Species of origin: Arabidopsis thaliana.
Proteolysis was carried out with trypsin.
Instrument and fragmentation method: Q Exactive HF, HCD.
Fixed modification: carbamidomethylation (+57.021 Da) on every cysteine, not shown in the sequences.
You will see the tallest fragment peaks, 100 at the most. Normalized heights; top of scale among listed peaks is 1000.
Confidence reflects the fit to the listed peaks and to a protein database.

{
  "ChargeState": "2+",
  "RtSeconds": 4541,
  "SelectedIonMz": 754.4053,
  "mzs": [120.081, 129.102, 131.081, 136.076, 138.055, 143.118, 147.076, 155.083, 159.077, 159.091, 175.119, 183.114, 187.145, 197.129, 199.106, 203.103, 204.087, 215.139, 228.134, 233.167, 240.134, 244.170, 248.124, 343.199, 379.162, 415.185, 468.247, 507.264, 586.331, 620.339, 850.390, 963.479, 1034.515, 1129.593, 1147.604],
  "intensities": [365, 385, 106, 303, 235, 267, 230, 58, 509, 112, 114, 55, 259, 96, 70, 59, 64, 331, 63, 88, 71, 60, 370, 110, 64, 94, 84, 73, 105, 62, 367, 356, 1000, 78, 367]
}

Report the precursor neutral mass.
In daltons, 1506.796, from (m/z − 1.00728) × 2.

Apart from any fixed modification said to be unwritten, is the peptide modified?
No, nothing to report.

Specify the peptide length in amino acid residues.
Number of residues: 14.

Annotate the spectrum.
147.076 (y2 +GA), 248.124 (y3 +T), 620.339 (b5), 850.390 (b7 +DD), 963.479 (b8 +I), 1034.515 (b9 +A), 1147.604 (b10 +I), 343.199 (y4-H2O), 199.106 (b2-NH3), 1129.593 (b10-H2O), 131.081 (int(TG-CO)), 159.077 (int(TG)), 187.145 (int(LT-CO)), 197.129 (int(LT-H2O)), 215.139 (int(LT)), 379.162 (int(SQY)), 415.185 (int(DDIA)), 136.076 (Imm-Y)

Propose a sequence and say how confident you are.
- KSQYLDDIAILTGA, 99%